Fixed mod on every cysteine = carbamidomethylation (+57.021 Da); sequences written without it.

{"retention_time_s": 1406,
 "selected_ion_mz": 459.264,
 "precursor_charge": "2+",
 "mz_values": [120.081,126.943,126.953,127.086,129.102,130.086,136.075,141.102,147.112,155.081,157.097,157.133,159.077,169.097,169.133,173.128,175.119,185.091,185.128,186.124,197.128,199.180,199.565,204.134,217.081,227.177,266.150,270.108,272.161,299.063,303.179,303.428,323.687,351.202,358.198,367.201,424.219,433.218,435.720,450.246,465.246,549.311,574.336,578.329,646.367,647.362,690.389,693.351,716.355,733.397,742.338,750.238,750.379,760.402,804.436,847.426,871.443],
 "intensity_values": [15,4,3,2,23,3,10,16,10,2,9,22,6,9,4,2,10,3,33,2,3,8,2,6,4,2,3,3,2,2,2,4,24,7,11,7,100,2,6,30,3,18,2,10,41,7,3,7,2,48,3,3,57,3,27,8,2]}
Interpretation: IASPVFQR (99%)
Modified residues: none
Molecular formula: C42H68N12O11
Monoisotopic mass: 916.5131 Da
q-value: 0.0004
Measured neutral mass: 916.513 Da
Peak labels:
120.081: imm F
157.097: int SP-28
157.133: a2
159.077: int AS
169.133: int PV-28
175.119: y1
185.091: int SP
185.128: b2
197.128: int PV
272.161: b3
303.179: y2
323.687: y5^2
351.202: b4-18
358.198: y6-18^2
367.201: y6^2
433.218: y3-17
450.246: y3
549.311: y4
646.367: y5
733.397: y6
804.436: y7
Probably co-isolated: APGDLNFGK, charge 2, m/z 459.74; its peaks: y1 147.112, b2 169.097, y2 204.134, y4 465.246, y5 578.329, y7 750.379, y8 847.426

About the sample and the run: Digested with trypsin. Fragmentation by HCD.